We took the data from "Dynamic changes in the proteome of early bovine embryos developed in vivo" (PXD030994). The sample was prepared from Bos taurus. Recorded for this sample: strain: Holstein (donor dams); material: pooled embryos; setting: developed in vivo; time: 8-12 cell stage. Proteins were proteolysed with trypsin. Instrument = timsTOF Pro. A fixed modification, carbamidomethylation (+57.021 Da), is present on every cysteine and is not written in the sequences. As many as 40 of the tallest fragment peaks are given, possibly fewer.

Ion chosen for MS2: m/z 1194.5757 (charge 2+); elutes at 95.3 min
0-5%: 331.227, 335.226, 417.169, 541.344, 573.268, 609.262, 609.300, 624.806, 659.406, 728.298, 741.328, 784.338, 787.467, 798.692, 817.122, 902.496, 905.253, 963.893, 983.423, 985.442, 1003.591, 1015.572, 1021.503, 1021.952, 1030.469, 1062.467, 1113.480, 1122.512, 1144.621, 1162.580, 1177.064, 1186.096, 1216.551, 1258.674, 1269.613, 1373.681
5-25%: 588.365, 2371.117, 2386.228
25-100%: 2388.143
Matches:
#1 AFEFNM[+15.9949]QVFNELDQAGSLLAK (prob. 0.90)
Mods: oxidation on M6
Elemental formula: C107H162N26O34S
Calculated monoisotopic mass: 2387.1467 Da
Share of listed intensity explained: 70%
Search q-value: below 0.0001
Organism: Bos taurus
Observed mass: 2387.137 Da
Order not shown by the fragments: A1-N5, M6-V8, G16-K21
Fragment assignments: 588.365 y6, 609.262 b5, 659.406 y7, 787.467 y8, 902.496 y9, 983.423 b8, 1015.572 y10, 1113.480 b9-NH3, 1144.621 y11, 1162.580 precursor-CH4SO(2+), 1258.674 y12, 2388.143 precursor